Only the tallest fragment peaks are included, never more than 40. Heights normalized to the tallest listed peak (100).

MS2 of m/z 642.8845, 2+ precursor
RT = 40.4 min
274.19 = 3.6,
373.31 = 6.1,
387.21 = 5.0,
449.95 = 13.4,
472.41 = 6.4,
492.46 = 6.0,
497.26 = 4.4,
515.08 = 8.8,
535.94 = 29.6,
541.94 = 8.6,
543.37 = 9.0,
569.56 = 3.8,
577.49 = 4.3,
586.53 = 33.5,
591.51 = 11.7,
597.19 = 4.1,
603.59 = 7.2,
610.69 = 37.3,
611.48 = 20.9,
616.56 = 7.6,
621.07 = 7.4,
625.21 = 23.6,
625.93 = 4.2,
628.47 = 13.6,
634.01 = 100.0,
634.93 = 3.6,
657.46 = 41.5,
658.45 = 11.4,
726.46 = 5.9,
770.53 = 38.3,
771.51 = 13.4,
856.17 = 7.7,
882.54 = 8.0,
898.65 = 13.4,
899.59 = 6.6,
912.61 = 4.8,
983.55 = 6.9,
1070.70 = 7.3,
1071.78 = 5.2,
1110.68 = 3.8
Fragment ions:
274.19  y2
373.31  y3
387.21  b4
449.95  y8++
472.41  y4
497.26  b5-H2O
535.94  y10++
543.37  y5
577.49  y11-H2O++
586.53  y11++
628.47  b6
634.01  prec-H2O++
657.46  y6
658.45  y6 isotope
770.53  y7
771.51  y7 isotope
898.65  y8
899.59  y8 isotope
912.61  b9
983.55  a10
1070.70  y10
1071.78  y10 isotope
1110.68  b11
ID: LTGDKINAVVVR (high)
Modified residues: none | Error: -1.3 ppm | Matched intensity: 68% | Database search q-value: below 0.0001 | Measured neutral mass: 1283.754 Da | Order not shown by the fragments: G3-D4

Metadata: The analysed material came from Staphylococcus aureus subsp. aureus str. Newman. Sample conditions: strain: Newman; material: cells; medium: chemically defined medium without methionine; treatment: methionine addition after methionine deprivation; dose: 10 mM methionine; time: 240 min after methionine addition; method: Orbitrap Elite, label-free. The digesting enzyme was trypsin. These are CID spectra. Fragment masses are of low resolution, good to about 0.5 m/z.